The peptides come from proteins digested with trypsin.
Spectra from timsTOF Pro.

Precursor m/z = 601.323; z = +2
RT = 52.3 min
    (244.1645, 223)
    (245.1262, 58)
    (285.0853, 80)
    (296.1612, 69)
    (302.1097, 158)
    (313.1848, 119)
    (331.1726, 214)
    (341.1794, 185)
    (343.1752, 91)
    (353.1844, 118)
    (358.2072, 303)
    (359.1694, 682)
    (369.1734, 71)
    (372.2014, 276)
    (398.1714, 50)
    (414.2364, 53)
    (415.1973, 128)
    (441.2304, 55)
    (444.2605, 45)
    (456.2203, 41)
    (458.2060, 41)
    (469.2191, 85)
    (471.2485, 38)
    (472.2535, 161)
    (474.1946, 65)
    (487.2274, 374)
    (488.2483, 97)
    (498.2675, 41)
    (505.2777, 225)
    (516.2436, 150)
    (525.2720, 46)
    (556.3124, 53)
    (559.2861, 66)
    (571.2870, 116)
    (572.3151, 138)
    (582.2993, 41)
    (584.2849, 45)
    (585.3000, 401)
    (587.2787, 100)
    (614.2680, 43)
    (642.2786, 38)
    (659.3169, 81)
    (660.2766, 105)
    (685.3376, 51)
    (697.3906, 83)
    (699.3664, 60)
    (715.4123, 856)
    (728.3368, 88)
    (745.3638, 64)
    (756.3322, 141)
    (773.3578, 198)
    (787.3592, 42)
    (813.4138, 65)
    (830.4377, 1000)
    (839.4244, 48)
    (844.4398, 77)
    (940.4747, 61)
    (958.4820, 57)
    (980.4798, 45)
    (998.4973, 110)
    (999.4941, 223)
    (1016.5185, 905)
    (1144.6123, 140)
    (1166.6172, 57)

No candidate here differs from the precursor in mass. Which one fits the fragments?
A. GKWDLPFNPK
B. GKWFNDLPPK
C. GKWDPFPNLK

It is A, GKWDLPFNPK. Series b and y, matched ions: 11 for A, 6 for B and 8 for C.

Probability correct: 98%
Peak labels: y2 at 244.16, internal PF at 245.13, y3-NH3 at 341.18, y3 at 358.21, internal PFN at 359.17, b3 at 372.20, internal WDL at 415.20, internal PFNP at 456.22, b4-H2O at 469.22, internal LPFN at 472.25, b4 at 487.23, y4-NH3 at 488.25, y4 at 505.28, b5-H2O at 582.30, y5-NH3 at 585.30, y6 at 715.41, y7-NH3 at 813.41, y7 at 830.44, b7 at 844.44, b8-H2O at 940.47, b8 at 958.48, y8-H2O at 998.50, y8-NH3 at 999.49, y8 at 1016.52, y9 at 1144.61